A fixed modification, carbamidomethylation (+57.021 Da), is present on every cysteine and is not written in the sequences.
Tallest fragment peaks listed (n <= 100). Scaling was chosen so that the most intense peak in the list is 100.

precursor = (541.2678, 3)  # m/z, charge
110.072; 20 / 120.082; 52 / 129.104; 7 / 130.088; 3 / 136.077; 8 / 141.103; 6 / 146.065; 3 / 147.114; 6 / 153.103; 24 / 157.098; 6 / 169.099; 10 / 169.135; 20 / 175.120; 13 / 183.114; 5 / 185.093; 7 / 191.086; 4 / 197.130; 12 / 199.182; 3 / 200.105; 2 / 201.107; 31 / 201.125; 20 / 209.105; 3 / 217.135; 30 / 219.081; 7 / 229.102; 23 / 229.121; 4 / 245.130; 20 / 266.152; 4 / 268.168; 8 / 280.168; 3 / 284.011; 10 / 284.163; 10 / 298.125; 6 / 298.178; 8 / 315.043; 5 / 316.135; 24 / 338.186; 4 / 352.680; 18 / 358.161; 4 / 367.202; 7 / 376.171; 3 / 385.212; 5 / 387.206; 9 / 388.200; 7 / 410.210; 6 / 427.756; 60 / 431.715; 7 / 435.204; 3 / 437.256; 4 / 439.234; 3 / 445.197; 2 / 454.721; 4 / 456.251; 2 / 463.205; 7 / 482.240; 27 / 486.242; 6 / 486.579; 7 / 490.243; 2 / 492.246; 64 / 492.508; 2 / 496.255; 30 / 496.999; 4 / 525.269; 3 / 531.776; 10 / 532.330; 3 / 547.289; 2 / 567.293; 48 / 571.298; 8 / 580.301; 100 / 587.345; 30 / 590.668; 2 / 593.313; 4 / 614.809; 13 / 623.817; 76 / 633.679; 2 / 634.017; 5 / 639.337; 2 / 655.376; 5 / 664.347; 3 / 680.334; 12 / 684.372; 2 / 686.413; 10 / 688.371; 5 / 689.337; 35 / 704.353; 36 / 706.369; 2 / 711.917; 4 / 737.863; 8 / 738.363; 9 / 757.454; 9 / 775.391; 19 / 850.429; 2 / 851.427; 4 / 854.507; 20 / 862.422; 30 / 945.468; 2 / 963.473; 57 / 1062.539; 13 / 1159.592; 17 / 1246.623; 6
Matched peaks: 175.12 [y1], 338.19 [y2], 439.23 [y3], 496.26 [y4], 567.29 [y5], 704.35 [y6], 352.68 [y6++], 775.39 [y7], 388.20 [y7++], 862.42 [y8], 431.72 [y8++], 963.47 [y9], 482.24 [y9++], 1062.54 [y10], 531.78 [y10++], 1159.59 [y11], 580.30 [y11++], 1246.62 [y12], 623.82 [y12++], 689.34 [y13++], 737.86 [y14++], 492.25 [y14+++], 245.13 [b2], 376.17 [b3], 463.21 [b4], 945.47 [y9-H2O], 571.30 [y11-H2O++], 614.81 [y12-H2O++], 680.33 [y13-H2O++], 358.16 [b3-H2O], 445.20 [b4-H2O], 217.14 [a2], 157.10 [int. SP-CO], 169.14 [int. PV-CO], 183.11 [int. VT-H2O], 185.09 [int. SP], 191.09 [int. MS-CO], 197.13 [int. PV], 201.11 [int. PM-CO], 201.13 [int. VT], 209.11 [int. AH], 219.08 [int. MS], 229.10 [int. PM], 266.15 [int. SPV-H2O], 280.17 [int. PVT-H2O], 284.16 [int. SPV], 298.13 [int. PMS-H2O], 298.18 [int. PVT], 316.14 [int. PMS], 385.21 [int. SPVT], 456.25 [int. PVTSA], 593.31 [int. PVTSAH], 110.07 [imm. H], 120.08 [imm. F], 136.08 [imm. Y], 738.36 [y14++ 13C]
What it could be:
1. FPMSPVTSAHAGTYR, probability 99%
Precursor mass error: +6.0 ppm
Matched intensity: 76%
Bond coverage: 14 of 14
Order taken from the database: none

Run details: The material is from Homo sapiens. The technique used to fragment the peptides was HCD.